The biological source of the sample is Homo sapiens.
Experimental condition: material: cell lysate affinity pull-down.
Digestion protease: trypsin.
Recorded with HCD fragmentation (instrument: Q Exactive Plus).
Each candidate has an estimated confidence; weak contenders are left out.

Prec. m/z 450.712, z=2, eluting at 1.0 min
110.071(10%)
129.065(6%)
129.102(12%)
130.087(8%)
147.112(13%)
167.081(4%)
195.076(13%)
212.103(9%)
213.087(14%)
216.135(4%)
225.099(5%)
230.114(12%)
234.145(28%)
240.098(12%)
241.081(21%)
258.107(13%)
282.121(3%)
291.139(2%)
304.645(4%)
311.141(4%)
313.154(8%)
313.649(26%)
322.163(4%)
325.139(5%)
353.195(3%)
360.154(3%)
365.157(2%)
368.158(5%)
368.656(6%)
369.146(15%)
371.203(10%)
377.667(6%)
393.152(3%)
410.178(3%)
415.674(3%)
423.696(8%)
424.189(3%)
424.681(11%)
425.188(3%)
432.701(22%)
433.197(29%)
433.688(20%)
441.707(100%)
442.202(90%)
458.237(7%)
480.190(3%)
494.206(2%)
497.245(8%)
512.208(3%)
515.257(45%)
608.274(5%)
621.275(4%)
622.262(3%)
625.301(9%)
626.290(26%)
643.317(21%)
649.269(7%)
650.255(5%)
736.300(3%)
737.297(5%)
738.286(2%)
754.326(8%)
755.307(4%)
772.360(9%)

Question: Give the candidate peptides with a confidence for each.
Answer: QEQGSHSK - confident, 99%

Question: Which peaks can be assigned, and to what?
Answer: 147.112: y1 | 234.145: y2 | 371.203: y3 | 458.237: y4 | 515.257: y5 | 643.317: y6 | 322.163: y6++ | 772.360: y7 | 258.107: b2 | 129.102: y1-H2O | 130.087: y1-NH3 | 216.135: y2-H2O | 353.195: y3-H2O | 497.245: y5-H2O | 625.301: y6-H2O | 626.290: y6-NH3 | 313.154: y6-H2O++ | 313.649: y6-NH3++ | 240.098: b2-H2O | 241.081: b2-NH3 | 368.158: b3-H2O | 369.146: b3-NH3 | 512.208: b5-H2O | 649.269: b6-H2O | 650.255: b6-NH3 | 325.139: b6-H2O++ | 736.300: b7-H2O | 737.297: b7-NH3 | 368.656: b7-H2O++ | 230.114: a2 | 441.707: p-H2O++ | 442.202: p-NH3++ | 225.099: internal SH | 282.121: internal GSH | 410.178: internal QGSH | 110.071: imm H

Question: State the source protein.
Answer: Myosin-10 (MYH10, P35580), residues 555 to 562.